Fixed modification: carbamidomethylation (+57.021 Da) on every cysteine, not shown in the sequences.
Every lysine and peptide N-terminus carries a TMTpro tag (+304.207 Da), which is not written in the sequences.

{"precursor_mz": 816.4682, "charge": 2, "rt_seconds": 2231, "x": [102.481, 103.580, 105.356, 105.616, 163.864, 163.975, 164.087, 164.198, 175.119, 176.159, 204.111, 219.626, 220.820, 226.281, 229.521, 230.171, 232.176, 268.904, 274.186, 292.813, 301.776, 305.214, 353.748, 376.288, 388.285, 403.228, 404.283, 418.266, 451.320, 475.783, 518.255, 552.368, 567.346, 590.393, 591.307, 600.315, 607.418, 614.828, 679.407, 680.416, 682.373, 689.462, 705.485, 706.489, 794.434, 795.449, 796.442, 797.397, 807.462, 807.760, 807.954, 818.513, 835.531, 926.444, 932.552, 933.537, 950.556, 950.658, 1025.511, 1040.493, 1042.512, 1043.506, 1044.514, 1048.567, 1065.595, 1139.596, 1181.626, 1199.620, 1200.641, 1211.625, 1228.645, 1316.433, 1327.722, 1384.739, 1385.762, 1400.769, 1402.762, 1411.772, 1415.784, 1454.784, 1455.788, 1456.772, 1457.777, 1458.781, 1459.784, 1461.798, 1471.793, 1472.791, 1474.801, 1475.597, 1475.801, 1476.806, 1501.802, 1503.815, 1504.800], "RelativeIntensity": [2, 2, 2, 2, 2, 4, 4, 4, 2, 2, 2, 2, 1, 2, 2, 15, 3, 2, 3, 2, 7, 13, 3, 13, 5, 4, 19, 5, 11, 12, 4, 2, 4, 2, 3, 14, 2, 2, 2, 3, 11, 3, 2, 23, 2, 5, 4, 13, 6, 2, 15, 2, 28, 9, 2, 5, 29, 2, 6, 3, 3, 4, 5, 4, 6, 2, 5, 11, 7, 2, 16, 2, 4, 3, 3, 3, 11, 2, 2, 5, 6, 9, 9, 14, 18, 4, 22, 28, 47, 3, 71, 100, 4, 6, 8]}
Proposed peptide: VYDDEVRK, very high, 99%
Monoisotopic mass: 1630.9176 Da
Precursor error: +2.6 ppm
Intensity explained: 33%
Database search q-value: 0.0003
Measured neutral mass: 1630.922 Da
Order taken from the database: none
Fragment matches: {"intact tag": 305.214, "a1": 376.288, "b1": 404.283, "y4++": 418.266, "y1": 451.320, "y5++": 475.783, "b2": 567.346, "y2-NH3": 590.393, "b7++": 591.307, "y2": 607.418, "y7++": 614.828, "b3": 682.373, "y3-NH3": 689.462, "y3": 706.489, "b4": 797.397, "precursor-H2O++": 807.462, "precursor-NH3++": 807.954, "y4-NH3": 818.513, "y4": 835.531, "b5": 926.444, "y5-H2O": 932.552, "y5-NH3": 933.537, "y5": 950.556, "b6": 1025.511, "y6-NH3": 1048.567, "y6": 1065.595, "y7-NH3": 1211.625, "y7": 1228.645}

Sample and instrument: The sample was prepared from Arabidopsis thaliana. Nine-day-old seedlings were lysed in SDT buffer, digested with trypsin by FASP, and 100 µg peptides per sample were TMT-labelled. The pooled peptides were fractionated and analysed by LC-MS/MS on a Q Exactive HF. Conditions of this sample: material: seedlings; medium: MS solid medium. Cleaved with trypsin. Mass spectrometer Q Exactive HF, fragmentation HCD.